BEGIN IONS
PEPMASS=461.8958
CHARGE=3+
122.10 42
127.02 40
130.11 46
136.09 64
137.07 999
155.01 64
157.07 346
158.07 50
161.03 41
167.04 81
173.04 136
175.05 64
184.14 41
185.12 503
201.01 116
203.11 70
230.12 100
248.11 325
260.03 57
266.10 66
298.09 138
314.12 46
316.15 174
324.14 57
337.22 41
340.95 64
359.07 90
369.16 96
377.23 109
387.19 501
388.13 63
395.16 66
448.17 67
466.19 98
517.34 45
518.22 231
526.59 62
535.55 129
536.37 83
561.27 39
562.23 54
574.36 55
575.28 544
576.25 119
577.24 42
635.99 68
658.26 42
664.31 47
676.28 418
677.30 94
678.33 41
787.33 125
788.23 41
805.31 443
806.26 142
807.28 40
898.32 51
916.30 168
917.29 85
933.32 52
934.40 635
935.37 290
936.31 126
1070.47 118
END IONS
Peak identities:
- 157.07: a2
- 167.04: b2-H2O or y1-H2O
- 185.12: y1 or b2
- 298.09: y2-H2O
- 314.12: b3
- 316.15: y2
- 369.16: y3-H2O
- 387.19: y3
- 388.13: y3+i
- 518.22: y4
- 535.55: y9^2
- 561.27: b5-H2O
- 562.23: b5-NH3
- 575.28: y5
- 576.25: y5+i
- 635.99: y11^2
- 658.26: y6-H2O
- 676.28: y6
- 677.30: y6+i
- 787.33: y7-H2O
- 788.23: y7-H2O+i
- 805.31: y7
- 806.26: y7+i
- 934.40: y8
- 935.37: y8+i
- 1070.47: y9
Call: LAEK(+8.01)EETGMAMR(+10.01)
Match confidence: 0.99
Calculated mass: 1382.6653 Da
Precursor error: +0.2 ppm
Explained intensity: 59%
Precursor neutral mass: 1382.666 Da

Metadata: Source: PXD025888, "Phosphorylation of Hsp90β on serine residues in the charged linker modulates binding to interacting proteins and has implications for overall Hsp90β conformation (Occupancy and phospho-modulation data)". The sample was sourced from Homo sapiens. Recorded on Orbitrap Fusion. Fragment tolerance: 0.5 m/z.